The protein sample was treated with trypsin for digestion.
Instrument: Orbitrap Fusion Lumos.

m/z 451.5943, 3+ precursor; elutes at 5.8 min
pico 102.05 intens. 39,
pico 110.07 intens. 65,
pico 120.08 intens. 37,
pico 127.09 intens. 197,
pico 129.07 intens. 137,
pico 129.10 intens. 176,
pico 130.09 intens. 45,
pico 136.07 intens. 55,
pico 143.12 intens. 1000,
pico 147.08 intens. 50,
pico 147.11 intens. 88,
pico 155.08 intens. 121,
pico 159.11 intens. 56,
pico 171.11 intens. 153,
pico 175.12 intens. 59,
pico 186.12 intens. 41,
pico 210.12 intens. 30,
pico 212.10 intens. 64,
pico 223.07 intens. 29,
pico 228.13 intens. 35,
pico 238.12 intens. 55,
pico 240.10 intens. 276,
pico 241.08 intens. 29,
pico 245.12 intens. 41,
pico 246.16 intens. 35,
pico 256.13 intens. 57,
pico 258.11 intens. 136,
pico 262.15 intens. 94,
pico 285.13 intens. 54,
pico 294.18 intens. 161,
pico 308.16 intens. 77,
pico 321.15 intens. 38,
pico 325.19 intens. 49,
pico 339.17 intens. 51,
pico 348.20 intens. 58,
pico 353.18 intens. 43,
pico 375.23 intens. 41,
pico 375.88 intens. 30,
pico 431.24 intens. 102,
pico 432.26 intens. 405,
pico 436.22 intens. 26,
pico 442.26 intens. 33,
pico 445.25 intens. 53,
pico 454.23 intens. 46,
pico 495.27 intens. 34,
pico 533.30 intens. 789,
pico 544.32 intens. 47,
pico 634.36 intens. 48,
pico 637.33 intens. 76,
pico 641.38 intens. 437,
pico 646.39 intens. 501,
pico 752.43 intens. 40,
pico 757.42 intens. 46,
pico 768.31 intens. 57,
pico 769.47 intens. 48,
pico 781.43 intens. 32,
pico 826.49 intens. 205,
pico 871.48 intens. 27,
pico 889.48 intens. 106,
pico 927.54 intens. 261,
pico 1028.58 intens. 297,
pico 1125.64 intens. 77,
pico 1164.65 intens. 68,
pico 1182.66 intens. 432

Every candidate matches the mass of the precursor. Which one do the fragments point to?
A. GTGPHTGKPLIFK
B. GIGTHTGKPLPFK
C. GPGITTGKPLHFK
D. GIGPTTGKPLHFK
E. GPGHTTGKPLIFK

Choice D (GIGPTTGKPLHFK). Matched b and y ions stand at 2 for A, 6 for B, 12 for C, 14 for D and 4 for E.

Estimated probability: 99%
Explained peaks:
Imm-H	110.07
Imm-F	120.08
int. GP-CO	127.09
y1-H2O	129.10
y1-NH3	130.09
a2	143.12
y1	147.11
int. GP	155.08
b2	171.11
int. GK	186.12
b3-H2O	210.12
b3	228.13
int. GPT-H2O	238.12
int. GPT	256.13
int. HF	285.13
y2	294.18
b4	325.19
int. PLH	348.20
y10+++	375.88
y3	431.24
int. PLHF	495.27
y4	544.32
y5	641.38
y6	769.47
y7	826.49
y8	927.54
y9	1028.58
y10	1125.64
y11-H2O	1164.65
y11	1182.66